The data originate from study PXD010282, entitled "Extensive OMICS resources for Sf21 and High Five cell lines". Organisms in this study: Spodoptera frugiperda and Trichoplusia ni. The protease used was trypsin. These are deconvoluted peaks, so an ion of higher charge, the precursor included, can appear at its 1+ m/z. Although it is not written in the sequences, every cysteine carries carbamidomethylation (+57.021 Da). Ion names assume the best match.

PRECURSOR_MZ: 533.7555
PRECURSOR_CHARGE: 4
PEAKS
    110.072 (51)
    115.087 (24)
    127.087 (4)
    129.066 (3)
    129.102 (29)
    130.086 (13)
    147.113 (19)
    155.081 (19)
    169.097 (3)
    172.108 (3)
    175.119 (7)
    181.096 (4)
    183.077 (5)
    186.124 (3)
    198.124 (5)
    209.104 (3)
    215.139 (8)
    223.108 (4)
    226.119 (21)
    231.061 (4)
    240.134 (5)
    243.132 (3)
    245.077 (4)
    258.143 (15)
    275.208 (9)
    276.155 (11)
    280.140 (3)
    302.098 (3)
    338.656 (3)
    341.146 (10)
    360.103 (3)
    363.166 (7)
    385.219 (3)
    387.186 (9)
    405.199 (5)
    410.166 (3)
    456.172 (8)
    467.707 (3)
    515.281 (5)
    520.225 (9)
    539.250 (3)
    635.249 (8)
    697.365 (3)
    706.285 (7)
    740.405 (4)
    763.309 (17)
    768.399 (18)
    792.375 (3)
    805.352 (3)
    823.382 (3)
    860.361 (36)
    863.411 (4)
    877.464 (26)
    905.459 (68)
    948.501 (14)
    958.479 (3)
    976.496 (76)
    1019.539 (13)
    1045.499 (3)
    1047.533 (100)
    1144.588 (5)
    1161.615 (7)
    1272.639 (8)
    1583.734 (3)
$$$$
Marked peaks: 147.113 y1 +K; 276.155 y2 +E; 405.199 y3 +E; 520.225 y4 +D; 635.249 y5 +D; 706.285 y6 +A; 763.309 y7 +G; 860.361 y8 +P; 385.219 b3 +IDR; 697.365 b6 +PNT; 768.399 b7 +A; 905.459 b8 +H; 976.496 b9 +A; 1047.533 b10 +A; 1144.588 b11 +P; 1272.639 b12 +Q; 129.102 y1-H2O; 130.086 y1-NH3; 258.143 y2-H2O; 387.186 y3-H2O; 958.479 b9-H2O; 740.405 a7; 877.464 a8; 948.501 a9; 1019.539 a10; 127.087 int. PG-CO; 129.066 int. GA; 155.081 int. PG; 169.097 int. AP; 198.124 int. PQ-CO; 209.104 int. AH; 226.119 int. PQ; 231.061 int. DD; 240.134 int. AAP; 245.077 int. DE; 280.140 int. AHA; 302.098 int. ADD; 341.146 int. PGAD; 360.103 int. DDE; 456.172 int. PGADD; 110.072 imm(H)
Possible identities: {"IDRPNTAHAAPQPGADDEEK": 0.99}
PTMs: none; Elemental formula: C88H138N28O34; Calculated monoisotopic mass: 2130.9930 Da; Matched intensity: 85%; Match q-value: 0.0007